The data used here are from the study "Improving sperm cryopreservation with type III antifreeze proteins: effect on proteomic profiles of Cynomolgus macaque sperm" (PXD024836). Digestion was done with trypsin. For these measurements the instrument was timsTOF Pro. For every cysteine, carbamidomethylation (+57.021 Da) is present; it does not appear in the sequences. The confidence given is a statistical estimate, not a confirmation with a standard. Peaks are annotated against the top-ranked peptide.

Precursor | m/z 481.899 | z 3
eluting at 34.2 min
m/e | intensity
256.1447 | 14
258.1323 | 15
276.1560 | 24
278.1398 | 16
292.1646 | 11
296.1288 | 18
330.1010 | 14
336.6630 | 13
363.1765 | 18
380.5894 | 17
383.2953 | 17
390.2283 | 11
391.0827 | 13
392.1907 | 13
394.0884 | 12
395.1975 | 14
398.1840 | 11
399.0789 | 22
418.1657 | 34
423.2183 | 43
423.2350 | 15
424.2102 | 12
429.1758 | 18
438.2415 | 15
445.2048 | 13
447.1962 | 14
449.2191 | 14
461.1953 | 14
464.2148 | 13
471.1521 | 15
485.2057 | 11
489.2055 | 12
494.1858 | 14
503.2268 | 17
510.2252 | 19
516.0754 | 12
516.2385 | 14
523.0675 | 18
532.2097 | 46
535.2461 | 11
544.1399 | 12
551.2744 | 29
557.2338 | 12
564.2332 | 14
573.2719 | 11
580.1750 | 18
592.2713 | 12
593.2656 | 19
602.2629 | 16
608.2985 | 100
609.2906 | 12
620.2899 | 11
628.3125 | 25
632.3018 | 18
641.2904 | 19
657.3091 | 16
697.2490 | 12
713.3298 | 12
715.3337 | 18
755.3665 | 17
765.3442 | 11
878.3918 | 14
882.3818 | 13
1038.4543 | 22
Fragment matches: {"y2": 276.1560, "y3": 423.2183, "y4": 551.2744, "y5": 608.2985, "y6": 755.3665, "b2": 292.1646, "y8-NH3": 1038.4543, "y10-NH3++": 632.3018, "b5-NH3++": 336.6630, "internal-NFGQ": 447.1962, "internal-PWNFG": 602.2629}
Call: YKPWNFGQFEK
Assignment confidence: confident
Other candidates: none found
Modifications: none | Molecular formula: C71H94N16O17 | Theoretical neutral mass: 1442.6983 Da | Explained intensity: 27% | Bond coverage: 6 of 10 | Precursor neutral mass: 1442.675 Da | Stretches of unproven order: Y1-K2, P3-N5, E10-K11